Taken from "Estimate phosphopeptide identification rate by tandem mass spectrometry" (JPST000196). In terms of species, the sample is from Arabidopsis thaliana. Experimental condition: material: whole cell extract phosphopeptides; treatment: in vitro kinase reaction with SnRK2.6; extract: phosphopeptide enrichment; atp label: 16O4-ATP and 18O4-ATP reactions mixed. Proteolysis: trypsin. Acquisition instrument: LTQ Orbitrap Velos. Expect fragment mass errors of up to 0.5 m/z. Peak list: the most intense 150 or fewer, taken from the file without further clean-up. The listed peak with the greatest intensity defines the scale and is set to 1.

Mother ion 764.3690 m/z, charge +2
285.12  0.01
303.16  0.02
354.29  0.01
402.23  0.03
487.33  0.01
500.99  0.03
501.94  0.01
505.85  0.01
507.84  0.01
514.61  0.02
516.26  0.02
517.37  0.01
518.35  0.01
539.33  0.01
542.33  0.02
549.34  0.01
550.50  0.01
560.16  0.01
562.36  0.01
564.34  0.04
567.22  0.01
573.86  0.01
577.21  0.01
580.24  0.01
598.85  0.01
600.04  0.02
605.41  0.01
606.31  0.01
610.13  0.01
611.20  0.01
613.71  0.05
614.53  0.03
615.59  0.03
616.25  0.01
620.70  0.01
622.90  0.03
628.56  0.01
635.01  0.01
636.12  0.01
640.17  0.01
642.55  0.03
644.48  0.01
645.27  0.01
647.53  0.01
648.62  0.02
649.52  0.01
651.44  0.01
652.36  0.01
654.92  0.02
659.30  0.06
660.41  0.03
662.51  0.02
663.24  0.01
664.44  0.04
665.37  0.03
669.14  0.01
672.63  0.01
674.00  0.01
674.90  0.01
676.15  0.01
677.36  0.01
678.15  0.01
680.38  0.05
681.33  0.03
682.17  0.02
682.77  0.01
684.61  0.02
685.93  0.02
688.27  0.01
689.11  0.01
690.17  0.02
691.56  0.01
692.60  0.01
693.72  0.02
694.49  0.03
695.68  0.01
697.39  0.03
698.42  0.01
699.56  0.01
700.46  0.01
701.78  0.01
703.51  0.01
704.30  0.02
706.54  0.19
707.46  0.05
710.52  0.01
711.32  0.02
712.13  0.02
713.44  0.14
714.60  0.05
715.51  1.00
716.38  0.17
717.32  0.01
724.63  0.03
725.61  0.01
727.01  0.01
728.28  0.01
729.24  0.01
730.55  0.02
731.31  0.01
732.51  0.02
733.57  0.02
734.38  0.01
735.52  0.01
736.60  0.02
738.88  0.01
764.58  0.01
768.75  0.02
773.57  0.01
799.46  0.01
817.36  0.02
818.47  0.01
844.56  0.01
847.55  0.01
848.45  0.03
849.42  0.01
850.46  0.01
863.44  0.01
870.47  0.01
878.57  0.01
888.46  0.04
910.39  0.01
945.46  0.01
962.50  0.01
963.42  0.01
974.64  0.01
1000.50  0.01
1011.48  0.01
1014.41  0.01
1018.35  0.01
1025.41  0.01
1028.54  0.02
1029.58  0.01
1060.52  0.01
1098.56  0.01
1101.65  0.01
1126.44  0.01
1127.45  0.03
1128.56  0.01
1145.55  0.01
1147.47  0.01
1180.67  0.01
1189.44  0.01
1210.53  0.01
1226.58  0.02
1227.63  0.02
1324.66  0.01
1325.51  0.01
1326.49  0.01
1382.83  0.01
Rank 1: LSGGDHIHAGT(+79.97)VVGK
Assignment confidence: near certain
Other contenders: none
Formula: C62H103N20O23P | Precursor error: -0.5 ppm | Intensity explained: 40% | Bonds covered: 4 of 14 | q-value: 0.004 | Source protein: Ribulose bisphosphate carboxylase large chain (rbcL, O03042) | Organism: Arabidopsis thaliana | Observed mass: 1526.723 Da | Residues whose order the peaks leave open: L1-S2, G3-I7, G10-K15
Explained peaks: 500.99 -> y10-H3PO4^2, 615.59 -> y13-H3PO4^2, 642.55 -> b14-H3PO4^2, 662.51 -> b7-H2O, 664.44 -> y13^2, 680.38 -> b7, 694.49 -> y7-NH3, 695.68 -> y7-NH3 iso1, 711.32 -> y7, 715.51 -> p-H3PO4^2, 817.36 -> b8, 818.47 -> b8 iso1, 848.45 -> y8, 849.42 -> y8 iso1, 888.46 -> b9, 1028.54 -> b11-H3PO4, 1029.58 -> b11-H3PO4 iso1, 1127.45 -> b12-H3PO4, 1128.56 -> b12-H3PO4 iso1, 1226.58 -> b13-H3PO4, 1227.63 -> b13-H3PO4 iso1